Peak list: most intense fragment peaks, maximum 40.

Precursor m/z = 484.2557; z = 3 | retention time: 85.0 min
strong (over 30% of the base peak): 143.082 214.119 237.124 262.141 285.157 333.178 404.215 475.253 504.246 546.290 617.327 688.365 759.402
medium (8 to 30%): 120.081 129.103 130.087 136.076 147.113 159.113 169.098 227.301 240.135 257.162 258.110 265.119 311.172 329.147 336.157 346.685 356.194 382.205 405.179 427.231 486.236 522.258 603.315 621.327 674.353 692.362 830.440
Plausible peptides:
1. TYASVVAAAAAAAADK (prob. 0.99)
Molecular formula: C63H103N17O22
Error: -0.7 ppm
Share of listed intensity explained: 83%
Backbone bonds with an ion: 13 of 15
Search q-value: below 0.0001
Annotation:
546.290 y6
617.327 y7
237.124 a2
688.365 y8
475.253 y5
143.082 int AA
404.215 y4
214.119 int AAA
333.178 y3
759.402 y9
262.141 y2
504.246 b5-H2O
285.157 int AAAA
830.440 y10
147.113 y1
265.119 b2
129.103 y1-H2O
405.179 b4-H2O
692.362 b7
621.327 b6
136.076 Imm-Y
603.315 b6-H2O
674.353 b7-H2O
130.087 y1-NH3
258.110 int AAD
522.258 b5
336.157 b3
329.147 int AAAD

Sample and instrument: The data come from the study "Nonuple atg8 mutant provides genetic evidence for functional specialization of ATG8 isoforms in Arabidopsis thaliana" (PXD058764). Source organism: Arabidopsis thaliana. Enzyme used for proteolysis: trypsin. The mass spectrometer used was Orbitrap Exploris 480, with HCD as the fragmentation method.